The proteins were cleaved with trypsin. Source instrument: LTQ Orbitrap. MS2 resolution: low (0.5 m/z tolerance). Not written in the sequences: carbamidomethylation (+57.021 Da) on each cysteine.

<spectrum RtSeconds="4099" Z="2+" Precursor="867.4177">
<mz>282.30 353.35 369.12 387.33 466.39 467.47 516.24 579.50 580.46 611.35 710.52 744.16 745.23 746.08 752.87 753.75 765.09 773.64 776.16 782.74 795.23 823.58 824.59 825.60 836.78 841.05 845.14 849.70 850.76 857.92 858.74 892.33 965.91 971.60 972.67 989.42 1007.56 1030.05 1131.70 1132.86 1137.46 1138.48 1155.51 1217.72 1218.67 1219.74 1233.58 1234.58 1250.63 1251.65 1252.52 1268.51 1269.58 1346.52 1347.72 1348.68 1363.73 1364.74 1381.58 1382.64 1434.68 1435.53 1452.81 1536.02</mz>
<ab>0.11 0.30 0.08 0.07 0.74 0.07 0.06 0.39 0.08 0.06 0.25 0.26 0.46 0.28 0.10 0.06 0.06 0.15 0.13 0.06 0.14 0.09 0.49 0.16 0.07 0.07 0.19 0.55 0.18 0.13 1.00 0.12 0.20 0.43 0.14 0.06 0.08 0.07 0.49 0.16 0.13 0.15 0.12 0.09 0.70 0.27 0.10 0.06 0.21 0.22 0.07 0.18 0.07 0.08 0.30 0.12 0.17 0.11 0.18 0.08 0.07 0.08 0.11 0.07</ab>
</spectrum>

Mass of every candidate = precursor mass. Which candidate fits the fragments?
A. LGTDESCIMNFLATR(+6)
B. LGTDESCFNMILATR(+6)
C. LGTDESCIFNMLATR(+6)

B, LGTDESCFNMILATR(+6).

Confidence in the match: 99%
Marked peaks:
858.74 parent-H2O(2+)
466.39 y4
1218.67 y10
1131.70 y9
824.59 y7
971.60 y8
579.50 y5
353.35 y3
1347.72 y11
1219.74 y10+i
710.52 y6
1251.65 b11-NH3
1250.63 b11-H2O
1381.58 b12
1268.51 b11
1363.73 b12-H2O
825.60 y7+i
1132.86 y9+i
1138.48 b10-NH3
773.64 y13-H2O(2+)
972.67 y8+i
1137.46 b10-H2O
892.33 b8-H2O
1348.68 y11+i
1155.51 b10
1364.74 b12-H2O+i
282.30 y2
1452.81 b13
580.46 y5+i
369.12 b4-H2O
1382.64 b12+i
387.33 b4
1252.52 b11-NH3+i
1269.58 b11+i
467.47 y4+i
1434.68 b13-H2O
516.24 b5